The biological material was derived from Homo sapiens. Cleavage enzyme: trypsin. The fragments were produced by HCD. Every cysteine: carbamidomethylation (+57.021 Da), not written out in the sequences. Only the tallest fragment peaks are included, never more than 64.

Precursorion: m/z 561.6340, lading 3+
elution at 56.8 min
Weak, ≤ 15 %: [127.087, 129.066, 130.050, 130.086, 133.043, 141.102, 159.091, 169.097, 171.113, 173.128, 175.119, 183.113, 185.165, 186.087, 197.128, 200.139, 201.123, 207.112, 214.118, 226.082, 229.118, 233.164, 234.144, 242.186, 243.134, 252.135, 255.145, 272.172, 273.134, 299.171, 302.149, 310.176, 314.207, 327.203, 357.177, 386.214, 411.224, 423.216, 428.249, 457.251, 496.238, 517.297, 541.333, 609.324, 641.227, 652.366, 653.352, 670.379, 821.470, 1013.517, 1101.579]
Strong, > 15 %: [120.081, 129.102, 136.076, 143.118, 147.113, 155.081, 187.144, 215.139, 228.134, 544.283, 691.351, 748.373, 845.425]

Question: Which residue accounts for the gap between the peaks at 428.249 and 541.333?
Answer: The gap comes to 113.084. The residue that fits is leucine or isoleucine (L/I), residue mass 113.084.

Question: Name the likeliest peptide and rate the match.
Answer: TLVNLEPAPGFSANPR (prob. 99%)

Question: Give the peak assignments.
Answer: immonium F at 120.081, a2 at 187.144, y7 at 748.373, y8 at 845.425, b2 at 215.139, y5 at 544.283, int. PG at 155.081, y6 at 691.351, int. NL at 228.134, int. LE at 243.134, y4 at 457.251, int. PG-28 at 127.087, int. VN at 214.118, y10 at 1013.517, y2 at 272.172, int. PA-28 at 141.102, y2-17 at 255.145, int. NL-28 at 200.139, int. LVN at 327.203, int. PA at 169.097, b6 at 670.379, b5 at 541.333, y1 at 175.119, b4 at 428.249, y8(2+) at 423.216, int. NLE at 357.177, b6-17 at 653.352, int. PGF at 302.149, y3 at 386.214, b2-18 at 197.128, b6-18 at 652.366, b3 at 314.207, int. AN at 186.087, b4-17 at 411.224

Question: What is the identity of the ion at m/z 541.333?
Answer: At m/z 541.333 the ion is b5, which denotes the first 5 residues (TLVNL), charge 1+.

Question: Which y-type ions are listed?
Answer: y1, y2, y3, y4, y5, y6, y7, y8 and y10.